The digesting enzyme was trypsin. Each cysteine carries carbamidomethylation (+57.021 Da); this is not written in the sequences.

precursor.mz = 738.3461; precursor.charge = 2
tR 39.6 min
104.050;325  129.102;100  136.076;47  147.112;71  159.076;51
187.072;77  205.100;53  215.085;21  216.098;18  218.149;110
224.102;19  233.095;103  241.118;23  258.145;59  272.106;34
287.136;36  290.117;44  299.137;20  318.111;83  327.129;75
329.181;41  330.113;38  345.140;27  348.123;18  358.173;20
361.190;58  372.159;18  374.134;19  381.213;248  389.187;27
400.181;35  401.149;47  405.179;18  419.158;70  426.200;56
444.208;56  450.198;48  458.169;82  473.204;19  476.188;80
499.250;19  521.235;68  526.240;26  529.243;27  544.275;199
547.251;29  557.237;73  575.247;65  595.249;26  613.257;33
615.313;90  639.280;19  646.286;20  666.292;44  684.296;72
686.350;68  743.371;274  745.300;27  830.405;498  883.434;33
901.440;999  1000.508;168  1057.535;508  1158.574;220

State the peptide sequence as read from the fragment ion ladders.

With m/z 738.3461 and charge 2+, the precursor has a neutral mass of 1474.678 Da.

y ions, from the C-terminus, starting at water plus a proton (19.018):
y1 147.112: +128.094 = K
y2 218.149: +71.037 = A
y3 381.213: +163.064 = Y
y4 544.275: +163.062 = Y
y5 615.313: +71.038 = A
y6 686.350: +71.037 = A
y7 743.371: +57.021 = G
y8 830.405: +87.034 = S
y9 901.440: +71.035 = A
y10 1000.508: +99.068 = V
y11 1057.535: +57.027 = G
y12 1158.574: +101.039 = T
Gap from the last y ion to MH+: 317.11 = a mass that would fit M + W

b ladder (N-terminus first), start = proton (1.007):
b? 187.072: +186.065 = a mass that would fit W, or A + D, or E + G
b? 318.111: +131.039 = M
b? 419.158: +101.047 = T
b? 575.247: +156.089 = a mass that would fit R, or G + V
b? 646.286: +71.039 = A

The steps fix (186.065 Da)MTGVASGAAYYAK, where a mass stands for residues that they leave open.

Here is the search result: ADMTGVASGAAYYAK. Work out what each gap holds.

186.065: AD, 186.064 by calculation
Total: 1474.676 Da calculated, 1474.678 Da from the precursor.

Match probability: 0.99
Peak assignments: y1 +K (147.112), y2 +A (218.149), y3 +Y (381.213), y4 +Y (544.275), y5 +A (615.313), y6 +A (686.350), y7 +G (743.371), y8 +S (830.405), y9 +A (901.440), y10 +V (1000.508), y11 +G (1057.535), y12 +T (1158.574), b2 +AD (187.072), b3 +M (318.111), b4 +T (419.158), b6 +GV (575.247), b7 +A (646.286), y1-H2O (129.102), y9-H2O (883.434), b4-H2O (401.149), b5-H2O (458.169), b6-H2O (557.237), a2 (159.076), a3 (290.117), a6 (547.251), int(MT-CO) (205.100), int(MT-H2O) (215.085), int(ASG) (216.098), int(MT) (233.095), int(TGV) (258.145), int(ASGA) (287.136), int(TGVA) (329.181), int(DMT-H2O) (330.113), int(DMT) (348.123), int(MTGV) (389.187), imm. Y (136.076)